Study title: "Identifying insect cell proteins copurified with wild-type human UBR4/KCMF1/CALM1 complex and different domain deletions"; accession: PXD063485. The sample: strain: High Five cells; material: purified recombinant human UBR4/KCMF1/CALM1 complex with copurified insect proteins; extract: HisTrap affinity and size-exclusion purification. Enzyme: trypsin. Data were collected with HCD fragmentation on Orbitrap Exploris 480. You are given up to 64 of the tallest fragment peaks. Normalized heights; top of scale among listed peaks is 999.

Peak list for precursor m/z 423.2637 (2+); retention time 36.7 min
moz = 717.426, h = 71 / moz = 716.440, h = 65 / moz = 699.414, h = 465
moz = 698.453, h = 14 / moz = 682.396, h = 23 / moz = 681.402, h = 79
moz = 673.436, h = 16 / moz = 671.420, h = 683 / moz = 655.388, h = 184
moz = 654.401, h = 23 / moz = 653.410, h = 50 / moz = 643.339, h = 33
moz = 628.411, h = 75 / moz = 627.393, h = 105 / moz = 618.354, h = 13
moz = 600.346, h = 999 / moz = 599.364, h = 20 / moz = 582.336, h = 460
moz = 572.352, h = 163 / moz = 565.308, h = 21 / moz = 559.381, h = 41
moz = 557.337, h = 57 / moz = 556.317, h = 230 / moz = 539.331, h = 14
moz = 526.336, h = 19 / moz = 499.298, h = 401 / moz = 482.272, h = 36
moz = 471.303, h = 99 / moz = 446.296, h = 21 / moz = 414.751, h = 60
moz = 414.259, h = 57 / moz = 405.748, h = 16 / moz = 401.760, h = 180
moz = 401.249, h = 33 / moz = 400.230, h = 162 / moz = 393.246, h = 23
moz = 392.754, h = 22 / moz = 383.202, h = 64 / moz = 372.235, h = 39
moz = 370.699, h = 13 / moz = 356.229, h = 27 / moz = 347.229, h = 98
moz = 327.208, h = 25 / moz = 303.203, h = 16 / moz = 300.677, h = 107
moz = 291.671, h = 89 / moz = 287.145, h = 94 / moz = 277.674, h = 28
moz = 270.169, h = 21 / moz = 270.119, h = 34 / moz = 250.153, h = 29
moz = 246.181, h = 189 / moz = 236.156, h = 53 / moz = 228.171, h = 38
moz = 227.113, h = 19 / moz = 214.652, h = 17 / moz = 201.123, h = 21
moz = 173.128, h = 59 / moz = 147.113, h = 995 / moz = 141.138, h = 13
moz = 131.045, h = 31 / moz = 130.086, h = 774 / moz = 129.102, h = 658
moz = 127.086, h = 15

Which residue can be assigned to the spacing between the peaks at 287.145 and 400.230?
Difference 113.085, in line with leucine or isoleucine (L/I) (residue mass 113.084).

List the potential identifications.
{"[Carbamyl]-SRLVTVK": "90%"}

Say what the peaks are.
129.10 y(1)-H2O, 130.09 y(1)-NH3, 131.05 b(1), 147.11 y(1), 173.13 internal VT-CO, 201.12 internal VT, 228.17 y(2)-H2O, 246.18 y(2), 250.15 b(4)^2+, 270.12 b(2)-NH3, 287.15 b(2), 291.67 b(5)-H2O^2+, 300.68 b(5)^2+, 347.23 y(3), 372.24 a(3), 383.20 b(3)-NH3, 400.23 b(3), 414.26 precursor-H2O^2+, 414.75 precursor-NH3^2+, 446.30 y(4), 471.30 a(4), 482.27 b(4)-NH3, 499.30 b(4), 559.38 y(5), 572.35 a(5), 582.34 b(5)-H2O, 600.35 b(5), 671.42 a(6), 681.40 b(6)-H2O, 698.45 y(6)-NH3, 699.41 b(6)

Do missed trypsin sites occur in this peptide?
Missed cleavage count: 1; located after R2.

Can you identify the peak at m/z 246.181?
At m/z 246.181: y(2), corresponding to the last 2 residues (VK), charge 1+.